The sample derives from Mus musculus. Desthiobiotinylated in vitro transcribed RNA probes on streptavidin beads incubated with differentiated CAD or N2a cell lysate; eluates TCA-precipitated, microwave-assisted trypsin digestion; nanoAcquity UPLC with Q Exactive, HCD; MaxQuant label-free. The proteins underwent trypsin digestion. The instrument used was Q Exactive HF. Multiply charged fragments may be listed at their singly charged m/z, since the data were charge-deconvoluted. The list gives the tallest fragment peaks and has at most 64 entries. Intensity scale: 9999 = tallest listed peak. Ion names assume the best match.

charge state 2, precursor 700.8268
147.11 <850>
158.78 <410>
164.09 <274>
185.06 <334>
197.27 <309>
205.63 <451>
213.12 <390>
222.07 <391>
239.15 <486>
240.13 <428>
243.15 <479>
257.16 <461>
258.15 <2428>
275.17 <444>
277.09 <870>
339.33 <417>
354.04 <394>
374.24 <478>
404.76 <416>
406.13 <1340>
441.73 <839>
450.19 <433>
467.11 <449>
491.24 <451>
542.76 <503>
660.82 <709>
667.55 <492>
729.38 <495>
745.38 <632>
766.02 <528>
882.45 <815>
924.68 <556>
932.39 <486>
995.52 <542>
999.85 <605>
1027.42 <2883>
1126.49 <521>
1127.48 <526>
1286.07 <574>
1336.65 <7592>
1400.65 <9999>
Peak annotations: y1 (147.11) | y2-H2O (257.16) | y2-NH3 (258.15) | y2 (275.17) | b2 (277.09) | y3 (374.24) | b3 (406.13) | y7²⁺ (441.73) | y6 (745.38) | y7 (882.45) | y8 (995.52) | b8 (1027.42) | b9 (1126.49) | p (1400.65)
Sequence: M(ox)EELHNQEVQK [confident, 99%]
PTMs: oxidation on M1 | Molecular formula: C57H93N17O22S | Monoisotopic mass: 1399.6402 Da | Protein: Non-POU domain-containing octamer-binding protein (Nono, Q99K48) | Measured neutral mass: 1399.639 Da | Residues the ladder does not order: M1-E2, N6-E8